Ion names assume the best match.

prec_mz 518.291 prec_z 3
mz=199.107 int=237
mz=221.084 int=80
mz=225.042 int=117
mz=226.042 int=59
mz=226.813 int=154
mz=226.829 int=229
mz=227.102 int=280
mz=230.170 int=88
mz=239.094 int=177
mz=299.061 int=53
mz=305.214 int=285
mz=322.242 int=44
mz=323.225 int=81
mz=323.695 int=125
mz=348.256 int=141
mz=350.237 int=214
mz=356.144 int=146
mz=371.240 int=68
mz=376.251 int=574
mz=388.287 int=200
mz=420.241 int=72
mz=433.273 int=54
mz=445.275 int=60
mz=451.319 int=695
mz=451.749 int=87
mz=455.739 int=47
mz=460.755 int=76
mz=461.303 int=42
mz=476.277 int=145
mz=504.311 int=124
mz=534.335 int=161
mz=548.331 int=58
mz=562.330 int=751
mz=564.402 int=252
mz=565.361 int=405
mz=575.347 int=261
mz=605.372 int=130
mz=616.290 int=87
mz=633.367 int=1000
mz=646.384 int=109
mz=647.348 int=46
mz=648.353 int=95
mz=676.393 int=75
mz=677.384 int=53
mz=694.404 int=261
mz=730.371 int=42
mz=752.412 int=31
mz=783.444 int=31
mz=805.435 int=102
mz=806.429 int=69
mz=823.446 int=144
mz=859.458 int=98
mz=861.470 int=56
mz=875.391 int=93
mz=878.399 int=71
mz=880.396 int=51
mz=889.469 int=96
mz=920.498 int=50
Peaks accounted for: 199.11 -> internal PE-CO | 227.10 -> internal PE | 305.21 -> intact tag | 348.26 -> a1 | 356.14 -> internal PEE | 376.25 -> b1 | 451.32 -> y1 | 451.75 -> y5-H2O 2+ | 460.76 -> y5 2+ | 534.34 -> a2 | 548.33 -> y2-NH3 | 562.33 -> b2 | 565.36 -> y2 | 605.37 -> a3 | 633.37 -> b3 | 676.39 -> y3-H2O | 677.38 -> y3-NH3 | 694.40 -> y3 | 805.44 -> y4-H2O | 823.45 -> y4 | 859.46 -> b5 | 920.50 -> y5
Peptide call: [TMTpro]-AWAPEENK[TMTpro] [99%]
Modified residues: a TMTpro tag on the N-terminus and a TMTpro tag on K8; Elemental formula: C58[13C]14H111N13[15N]4O20; Share of listed intensity explained: 62%; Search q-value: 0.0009; Protein: Probable hydrolytic enzyme (Bd0873, Q6MPI1); Neutral mass: 1551.851 Da; Order not shown by the fragments: none

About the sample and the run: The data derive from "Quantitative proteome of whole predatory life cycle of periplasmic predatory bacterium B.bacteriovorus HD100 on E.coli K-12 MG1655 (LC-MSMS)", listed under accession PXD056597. Sampled organism(s): Bdellovibrio bacteriovorus HD100. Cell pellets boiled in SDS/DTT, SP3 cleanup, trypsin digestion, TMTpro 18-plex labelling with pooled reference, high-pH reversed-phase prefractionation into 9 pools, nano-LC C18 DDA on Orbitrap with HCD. Conditions of this sample: strain: HD100 and K-12 MG1655; material: cell pellet; genotype: wild type; medium: Ca/HEPES buffer. Enzymatic digestion was performed using trypsin. Tandem mass spectra were obtained on Orbitrap Fusion Lumos.